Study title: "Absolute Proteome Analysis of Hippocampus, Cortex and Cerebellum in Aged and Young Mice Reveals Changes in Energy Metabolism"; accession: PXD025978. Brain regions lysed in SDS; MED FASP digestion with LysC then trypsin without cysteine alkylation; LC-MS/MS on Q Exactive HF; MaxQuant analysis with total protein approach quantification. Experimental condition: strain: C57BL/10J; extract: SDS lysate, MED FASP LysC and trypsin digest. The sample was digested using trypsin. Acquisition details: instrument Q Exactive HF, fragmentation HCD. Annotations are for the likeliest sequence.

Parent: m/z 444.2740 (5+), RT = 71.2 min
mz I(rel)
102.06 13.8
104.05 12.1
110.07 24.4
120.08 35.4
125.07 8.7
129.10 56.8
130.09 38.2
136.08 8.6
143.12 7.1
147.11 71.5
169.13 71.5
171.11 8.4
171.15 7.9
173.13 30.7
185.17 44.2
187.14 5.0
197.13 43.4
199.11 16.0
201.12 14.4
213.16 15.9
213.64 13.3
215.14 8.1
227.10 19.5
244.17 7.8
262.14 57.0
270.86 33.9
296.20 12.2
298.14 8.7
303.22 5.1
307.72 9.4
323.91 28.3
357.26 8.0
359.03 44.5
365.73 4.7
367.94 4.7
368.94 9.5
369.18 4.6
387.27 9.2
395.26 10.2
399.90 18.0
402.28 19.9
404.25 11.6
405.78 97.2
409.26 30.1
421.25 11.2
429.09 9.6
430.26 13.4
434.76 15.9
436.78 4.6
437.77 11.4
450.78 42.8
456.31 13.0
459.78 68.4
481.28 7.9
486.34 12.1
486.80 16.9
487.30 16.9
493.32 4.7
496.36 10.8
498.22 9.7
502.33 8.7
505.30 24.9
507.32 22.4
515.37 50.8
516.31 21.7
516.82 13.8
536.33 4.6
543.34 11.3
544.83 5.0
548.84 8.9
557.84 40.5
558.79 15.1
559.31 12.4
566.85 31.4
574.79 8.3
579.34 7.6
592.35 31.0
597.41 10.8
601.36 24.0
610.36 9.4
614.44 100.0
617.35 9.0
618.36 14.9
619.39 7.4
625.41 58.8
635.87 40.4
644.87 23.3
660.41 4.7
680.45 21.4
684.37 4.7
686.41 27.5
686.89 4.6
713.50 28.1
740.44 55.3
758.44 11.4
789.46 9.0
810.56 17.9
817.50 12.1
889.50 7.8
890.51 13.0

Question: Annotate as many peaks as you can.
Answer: 147.11: y1 +K | 303.22: y2 +R | 402.28: y3 +V | 515.37: y4 +L | 614.44: y5 +V | 307.72: y5++ | 713.50: y6 +V | 357.26: y6++ | 810.56: y7 +P | 405.78: y7++ | 270.86: y7+++ | 456.31: y8++ +T | 543.34: y10++ +SS | 404.25: y18^5 | 201.12: b2 +LS | 680.45: b6 | 817.50: b7 +H | 409.26: b7++ | 459.78: b8++ +T | 566.85: b10++ +LT | 610.36: b11++ +S | 129.10: y1-H2O | 130.09: y1-NH3 | 597.41: y5-NH3 | 450.78: b8-H2O++ | 507.32: b9-H2O++ | 557.84: b10-H2O++ | 601.36: b11-H2O++ | 644.87: b12-H2O++ | 173.13: a2 | 169.13: int. PV-CO | 171.11: int. TP-CO | 185.17: int. VL-CO | 187.14: int. TL-CO | 197.13: int. PV | 199.11: int. TP | 213.16: int. VL | 215.14: int. TL | 296.20: int. PVV | 110.07: immonium H

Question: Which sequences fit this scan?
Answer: LSRLPLHTLTSSTPVVLVRK
P(correct): 0.99
Also possible: none in contention